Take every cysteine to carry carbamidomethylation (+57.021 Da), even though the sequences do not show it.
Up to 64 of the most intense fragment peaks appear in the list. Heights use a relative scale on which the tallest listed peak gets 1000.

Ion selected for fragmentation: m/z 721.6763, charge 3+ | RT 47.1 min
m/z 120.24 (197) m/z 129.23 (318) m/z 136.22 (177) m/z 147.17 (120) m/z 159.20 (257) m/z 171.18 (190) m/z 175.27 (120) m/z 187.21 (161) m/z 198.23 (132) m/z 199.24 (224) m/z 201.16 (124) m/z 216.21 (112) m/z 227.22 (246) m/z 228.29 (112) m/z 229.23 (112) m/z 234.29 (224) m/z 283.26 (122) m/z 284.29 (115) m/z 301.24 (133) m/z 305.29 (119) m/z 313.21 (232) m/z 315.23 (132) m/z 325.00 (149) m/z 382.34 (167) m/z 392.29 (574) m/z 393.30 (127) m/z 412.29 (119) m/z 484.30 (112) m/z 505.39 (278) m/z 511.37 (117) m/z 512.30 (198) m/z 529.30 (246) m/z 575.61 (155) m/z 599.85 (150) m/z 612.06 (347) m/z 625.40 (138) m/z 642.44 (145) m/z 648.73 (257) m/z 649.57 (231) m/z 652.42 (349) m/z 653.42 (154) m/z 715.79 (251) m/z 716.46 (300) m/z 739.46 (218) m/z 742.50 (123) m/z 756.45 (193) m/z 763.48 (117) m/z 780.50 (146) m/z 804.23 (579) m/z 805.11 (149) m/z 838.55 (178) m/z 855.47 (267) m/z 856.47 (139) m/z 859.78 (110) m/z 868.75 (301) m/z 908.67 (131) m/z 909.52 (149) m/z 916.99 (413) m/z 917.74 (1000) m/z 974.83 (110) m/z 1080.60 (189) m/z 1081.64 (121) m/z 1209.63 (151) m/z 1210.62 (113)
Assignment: QSDPEYFFKEEDRLFGR
How sure: secure, 99%
Other contenders: none
PTMs: none
Error: +0.1 ppm
Backbone bonds with an ion: 8 of 16
Protein: Tyrosine--tRNA ligase (tyrS, P0AGK0)
Location: 391-407
Measured neutral mass: 2162.007 Da
Order taken from the database: Q1-S2, Y6-F8, D12-G16
Fragment assignments: 120.24 [F immonium], 136.22 [Y immonium], 175.27 [y1], 216.21 [b2], 313.21 [b3-H2O], 382.34 [y6^2+], 511.37 [y8^2+], 575.61 [y9^2+], 612.06 [y14^3+], 715.79 [prec-H2O^3+], 763.48 [y6], 804.23 [y12^2+], 868.75 [y13^2+], 916.99 [y14^2+], 974.83 [y15^2+]

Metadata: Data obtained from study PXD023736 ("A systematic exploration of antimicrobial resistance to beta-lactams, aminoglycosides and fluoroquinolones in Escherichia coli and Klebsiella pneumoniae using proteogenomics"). The sample is from Escherichia coli. Overnight Mueller-Hinton II broth cultures pelleted; lysis in deoxycholate buffer with heat and sonication, reduction, alkylation, acetone precipitation, trypsin digestion; nano-LC C18 90-min gradient, Orbitrap Fusion Lumos DDA, HCD with ion trap MS/MS. Sample details: material: cell pellet; medium: Mueller-Hinton II broth; time: overnight culture. Protease: trypsin. The peptide ions were fragmented by HCD; the mass spectrometer was Orbitrap Fusion Lumos. Fragment tolerance: 0.5 m/z.